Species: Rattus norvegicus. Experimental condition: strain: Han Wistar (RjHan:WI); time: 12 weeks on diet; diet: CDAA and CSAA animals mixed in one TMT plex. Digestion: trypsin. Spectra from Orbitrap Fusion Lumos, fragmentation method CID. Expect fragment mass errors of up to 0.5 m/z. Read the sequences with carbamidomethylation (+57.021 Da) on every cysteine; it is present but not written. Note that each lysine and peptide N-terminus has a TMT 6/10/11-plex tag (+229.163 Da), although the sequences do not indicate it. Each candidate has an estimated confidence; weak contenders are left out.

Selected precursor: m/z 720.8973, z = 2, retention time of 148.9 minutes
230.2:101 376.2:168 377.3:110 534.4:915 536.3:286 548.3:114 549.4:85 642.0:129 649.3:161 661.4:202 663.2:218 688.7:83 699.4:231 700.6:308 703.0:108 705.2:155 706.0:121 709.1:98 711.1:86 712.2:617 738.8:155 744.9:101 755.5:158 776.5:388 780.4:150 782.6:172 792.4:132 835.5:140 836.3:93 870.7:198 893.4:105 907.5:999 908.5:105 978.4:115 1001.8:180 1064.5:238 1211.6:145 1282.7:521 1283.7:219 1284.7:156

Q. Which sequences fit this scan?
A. FGNLMDASK (prob. 99%)

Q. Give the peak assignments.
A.
  907.5 b6+
  534.4 y3+
  712.2 p-H2O++
  1064.5 y8+
  661.4 b4+
  376.2 y1+
  649.3 y4+
  780.4 y5+
  792.4 b5+
  978.4 b7+
  548.3 b3+
  377.3 b1+
  908.5 b6+ 13C
  893.4 y6+